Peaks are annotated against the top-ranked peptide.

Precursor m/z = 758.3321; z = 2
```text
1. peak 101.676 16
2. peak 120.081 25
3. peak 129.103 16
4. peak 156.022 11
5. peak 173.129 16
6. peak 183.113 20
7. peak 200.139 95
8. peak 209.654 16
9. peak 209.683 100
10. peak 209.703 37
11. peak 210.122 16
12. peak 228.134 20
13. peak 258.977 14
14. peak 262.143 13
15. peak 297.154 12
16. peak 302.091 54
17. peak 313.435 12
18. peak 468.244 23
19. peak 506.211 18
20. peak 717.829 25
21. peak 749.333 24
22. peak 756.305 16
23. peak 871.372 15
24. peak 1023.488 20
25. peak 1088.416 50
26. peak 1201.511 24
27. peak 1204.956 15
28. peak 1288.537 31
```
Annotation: 262.143 [y(2) +DK], 506.211 [y(4) +DE], 756.305 [y(6) +SY], 1088.416 [y(9) +GM[Oxidation]Q], 1201.511 [y(10) +L], 1288.537 [y(11) +S], 228.134 [b(2) +QV], 129.103 [y(1)-H2O], 210.122 [b(2)-H2O], 297.154 [b(3)-H2O], 468.244 [b(5)-NH3], 200.139 [a(2)], 749.333 [precursor-H2O++]
Peptide: QVSLGM[Oxidation]QSYDEDK
Est. probability: 0.99
Also possible: none
Modifications: oxidation on M6 | Monoisotopic mass: 1514.6559 Da | Intensity explained: 47% | Bond coverage: 6 of 12 | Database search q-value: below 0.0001 | Observed mass: 1514.650 Da

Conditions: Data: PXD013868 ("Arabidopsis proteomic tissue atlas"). Taxon: Arabidopsis thaliana. The sample: strain: Columbia-0; genotype: wild type. Cleavage enzyme: trypsin. Instrument: Q Exactive HF, HCD.